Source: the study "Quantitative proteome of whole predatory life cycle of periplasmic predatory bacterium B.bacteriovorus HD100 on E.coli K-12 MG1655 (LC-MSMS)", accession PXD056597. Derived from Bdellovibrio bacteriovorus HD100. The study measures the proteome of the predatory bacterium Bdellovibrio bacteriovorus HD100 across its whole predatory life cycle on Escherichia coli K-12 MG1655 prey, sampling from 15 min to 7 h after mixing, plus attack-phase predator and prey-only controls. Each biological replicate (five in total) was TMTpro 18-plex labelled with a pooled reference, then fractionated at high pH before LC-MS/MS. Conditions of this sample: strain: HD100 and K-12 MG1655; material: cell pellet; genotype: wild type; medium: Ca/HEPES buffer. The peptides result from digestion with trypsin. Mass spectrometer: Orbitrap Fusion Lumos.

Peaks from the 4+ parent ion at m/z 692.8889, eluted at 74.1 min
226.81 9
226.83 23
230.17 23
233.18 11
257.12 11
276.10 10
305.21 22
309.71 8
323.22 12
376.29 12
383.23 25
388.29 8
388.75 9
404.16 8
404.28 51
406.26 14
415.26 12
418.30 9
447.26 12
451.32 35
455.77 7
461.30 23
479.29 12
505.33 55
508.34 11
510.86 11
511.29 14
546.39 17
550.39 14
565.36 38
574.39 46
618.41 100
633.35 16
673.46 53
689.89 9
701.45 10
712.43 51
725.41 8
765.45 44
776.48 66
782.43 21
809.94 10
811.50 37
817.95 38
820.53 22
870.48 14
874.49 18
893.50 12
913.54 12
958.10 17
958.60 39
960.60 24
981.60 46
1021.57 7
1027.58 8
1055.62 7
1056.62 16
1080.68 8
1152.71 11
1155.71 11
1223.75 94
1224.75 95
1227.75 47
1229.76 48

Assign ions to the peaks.
451.32 y_1 +K(tmtpro), 550.39 y_2 +V, 776.48 y_4 +PE, 388.75 y_4++, 913.54 y_5 +H, 1027.58 y_6 +N, 633.35 y_8++ +TH, 689.89 y_9++ +I, 725.41 y_10++ +A, 782.43 y_11++ +N, 817.95 y_12++ +A, 874.49 y_13++ +I, 406.26 b_1 +(tmtpro)-T, 505.33 b_2 +V, 618.41 b_3 +L, 765.45 b_4 +M(ox), 893.50 b_5 +Q, 1021.57 b_6 +Q, 701.45 b_4-CH4SO, 257.12 internal-ANA, 404.16 internal-M(ox)QQ, 305.21 intact tag

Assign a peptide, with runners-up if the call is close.
(tmtpro)-TVLM(ox)QQIANAITHNHPEVK(tmtpro)
P(correct): 99%
Probable second peptide in the scan: (tmtpro)-VGIVFGGK(tmtpro) (2+), giving 461.30 b_2, 508.34 y_2, 565.36 y_3, 574.39 b_3, 673.46 b_4, 712.43 y_4, 811.50 y_5, 820.53 b_5, 981.60 y_7